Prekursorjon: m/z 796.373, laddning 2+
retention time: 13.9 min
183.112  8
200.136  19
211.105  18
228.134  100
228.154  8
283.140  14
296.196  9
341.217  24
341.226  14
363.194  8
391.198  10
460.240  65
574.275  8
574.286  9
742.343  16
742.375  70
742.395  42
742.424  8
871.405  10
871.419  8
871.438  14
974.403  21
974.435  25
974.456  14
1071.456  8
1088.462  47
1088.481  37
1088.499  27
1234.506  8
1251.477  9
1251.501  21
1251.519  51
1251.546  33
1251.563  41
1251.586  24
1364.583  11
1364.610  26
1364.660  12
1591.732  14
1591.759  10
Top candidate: INIYNCEPANPSEK
Confidence: high
Elemental formula: C68H106N18O24S | Matched intensity: 57% | Cleavages seen: 9 of 13 | Protein: B-lymphocyte antigen CD20 (MS4A1, P11836) | Position in protein: 162-175 | Taxon: Homo sapiens | Measured neutral mass: 1590.731 Da
Peak identities:
183.112  8 ?
200.136  19 a2
211.105  18 b2-NH3
228.134  100 b2
228.154  8 ?
283.140  14 int PAN
296.196  9 ?
341.217  24 b3
341.226  14 ?
363.194  8 y3
391.198  10 int NIY
460.240  65 y4
574.275  8 ?
574.286  9 y5
742.343  16 ?
742.375  70 y7
742.395  42 ?
742.424  8 ?
871.405  10 ?
871.419  8 y8
871.438  14 ?
974.403  21 ?
974.435  25 y9
974.456  14 ?
1071.456  8 y10-NH3
1088.462  47 y10
1088.481  37 ?
1088.499  27 ?
1234.506  8 y11-NH3
1251.477  9 ?
1251.501  21 ?
1251.519  51 y11
1251.546  33 ?
1251.563  41 ?
1251.586  24 ?
1364.583  11 ?
1364.610  26 y12
1364.660  12 ?
1591.732  14 precursor
1591.759  10 ?

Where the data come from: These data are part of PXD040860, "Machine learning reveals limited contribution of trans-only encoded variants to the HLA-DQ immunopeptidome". Sample source (organism): Homo sapiens. Experimental condition: run type: fraction series; strain: IHW09090; material: HLA-homozygous B lymphoblastoid cells; medium: RPMI with 15% fetal bovine serum and sodium pyruvate; extract: HLA-DQ-bound peptides (SPVL3 antibody affinity eluate); fraction: RP-HPLC fraction 19. Digestion: none; peptides measured without protease treatment. The mass spectrometer used for acquisition was TripleTOF 5600.